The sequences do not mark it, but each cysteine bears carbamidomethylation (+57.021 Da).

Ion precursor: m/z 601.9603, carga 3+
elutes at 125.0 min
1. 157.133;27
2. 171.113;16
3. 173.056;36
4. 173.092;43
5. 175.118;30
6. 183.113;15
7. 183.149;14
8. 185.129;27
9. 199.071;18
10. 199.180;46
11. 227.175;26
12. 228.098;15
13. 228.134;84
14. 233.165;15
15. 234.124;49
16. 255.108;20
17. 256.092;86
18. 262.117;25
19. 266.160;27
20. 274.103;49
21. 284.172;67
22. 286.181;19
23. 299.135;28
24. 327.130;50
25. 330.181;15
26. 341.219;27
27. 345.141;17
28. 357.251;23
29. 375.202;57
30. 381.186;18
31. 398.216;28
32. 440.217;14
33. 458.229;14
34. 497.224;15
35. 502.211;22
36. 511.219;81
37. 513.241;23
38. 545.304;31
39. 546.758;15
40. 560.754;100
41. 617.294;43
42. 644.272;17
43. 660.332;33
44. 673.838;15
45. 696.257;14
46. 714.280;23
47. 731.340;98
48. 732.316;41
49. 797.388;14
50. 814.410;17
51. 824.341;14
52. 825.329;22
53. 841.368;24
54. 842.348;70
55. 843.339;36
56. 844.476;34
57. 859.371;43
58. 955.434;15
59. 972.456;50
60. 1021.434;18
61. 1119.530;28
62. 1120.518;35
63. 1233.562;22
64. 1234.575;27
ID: GDTALLNFLQSMDNHK
Confidence: 0.99
Modifications: none; Explained intensity: 44%; Protein: 6-carboxy-5,6,7,8-tetrahydropterin synthase (ptpS, Q1LN21); Protein positions: 83-98; Species: Cupriavidus metallidurans; Order not shown by the fragments: G1-D2, Q10-S11, H15-K16
Explained peaks: 256.092 [b3-H2O], 842.348 [y7-NH3], 284.172 [y2], 375.202 [internal LNF], 327.130 [b4-H2O], 972.456 [y8], 274.103 [b3], 617.294 [y10++], 859.371 [y7], 173.056 [b2], 398.216 [y3], 1119.530 [y9], 341.219 [internal LLN], 1234.575 [y10 iso1], 266.160 [y2-H2O], 841.368 [y7-H2O], 714.280 [y6-NH3], 513.241 [y4], 1233.562 [y10], 381.186 [y3-NH3], 814.410 [b8-H2O], 644.272 [y5], 345.141 [b4], 955.434 [y8-NH3], 673.838 [y11++], 440.217 [b5-H2O], 458.229 [b5]

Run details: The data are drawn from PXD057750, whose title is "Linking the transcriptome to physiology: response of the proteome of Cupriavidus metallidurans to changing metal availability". Organism: Cupriavidus metallidurans CH34. Conditions of this sample: medium: Tris-buffered mineral salt medium with sodium gluconate. Proteins were proteolysed with trypsin. Note that the data were acquired on Orbitrap Exploris 480 with HCD fragmentation.